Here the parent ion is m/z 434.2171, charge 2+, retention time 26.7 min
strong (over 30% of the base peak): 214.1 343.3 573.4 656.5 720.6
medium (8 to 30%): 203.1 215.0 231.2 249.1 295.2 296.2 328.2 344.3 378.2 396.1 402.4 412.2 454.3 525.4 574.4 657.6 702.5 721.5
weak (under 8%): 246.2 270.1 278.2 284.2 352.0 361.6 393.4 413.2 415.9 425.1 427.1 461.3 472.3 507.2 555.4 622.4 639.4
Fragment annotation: y2 = 246.2, b2 = 295.2, y3 = 343.3, b3-18 = 378.2, b3 = 396.1, y4-18 = 454.3, y4 = 472.3, b4-18 = 507.2, b4 = 525.4, y5-18 = 555.4, y5 = 573.4, y5 M+1 = 574.4, b5 = 622.4, y6-18 = 702.5, y6 = 720.6
Candidates:
* FM[+15.9949]TEPVK (confidence 99%)
Molecular formula: C39H62N8O12S
Share of listed intensity explained: 44%
Neutral mass: 866.420 Da
Residues the ladder does not order: V6-K7

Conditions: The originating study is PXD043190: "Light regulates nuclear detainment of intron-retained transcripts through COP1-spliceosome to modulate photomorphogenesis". Sample source (organism): Arabidopsis thaliana. Sample conditions: genotype: DCS4 overexpression (Flag tag); treatment: immunoprecipitation bait DCS4 (Flag tag). The digesting enzyme was trypsin. Acquired on Orbitrap Fusion with HCD. Fragment m/z values are accurate only to about 0.5.